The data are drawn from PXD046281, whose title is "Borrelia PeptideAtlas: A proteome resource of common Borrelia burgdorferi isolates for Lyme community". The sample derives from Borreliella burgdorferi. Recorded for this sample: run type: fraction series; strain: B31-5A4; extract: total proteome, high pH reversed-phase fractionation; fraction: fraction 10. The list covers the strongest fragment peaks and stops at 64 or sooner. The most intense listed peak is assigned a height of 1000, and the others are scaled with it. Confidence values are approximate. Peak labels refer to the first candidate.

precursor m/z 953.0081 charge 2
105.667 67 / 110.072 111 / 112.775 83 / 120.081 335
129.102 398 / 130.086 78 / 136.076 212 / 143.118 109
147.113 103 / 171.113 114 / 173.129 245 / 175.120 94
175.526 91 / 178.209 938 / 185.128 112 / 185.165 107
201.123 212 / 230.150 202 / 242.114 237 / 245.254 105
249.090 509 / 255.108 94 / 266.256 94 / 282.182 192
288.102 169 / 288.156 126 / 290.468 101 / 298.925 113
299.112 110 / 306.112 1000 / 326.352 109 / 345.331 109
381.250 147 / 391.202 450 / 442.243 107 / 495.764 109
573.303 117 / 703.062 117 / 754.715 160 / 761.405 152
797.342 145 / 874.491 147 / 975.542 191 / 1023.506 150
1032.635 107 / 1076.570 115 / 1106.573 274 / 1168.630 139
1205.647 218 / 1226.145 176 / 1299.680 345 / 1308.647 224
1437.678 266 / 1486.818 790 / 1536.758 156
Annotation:
b3	306.112
y14	1486.818
b2	249.090
y1-H2O	129.102
y10	1106.573
b3-CH4SO	242.114
y11	1205.647
int. LPA	282.182
y9	975.542
b3-H2O	288.102
y7	761.405
int. PALV	381.250
y8	874.491
y1	147.113
y1-NH3	130.086
Candidate: TM(ox)GLPALVMTLSDIDALK
Conf.: confident, 99%
Modifications: oxidation on M2
Formula: C83H145N19O27S2
Theoretical neutral mass: 1903.9999 Da
Precursor mass error: +0.9 ppm
Precursor neutral mass: 1904.002 Da
Order not shown by the fragments: T1-M2, P5-L7, S12-L17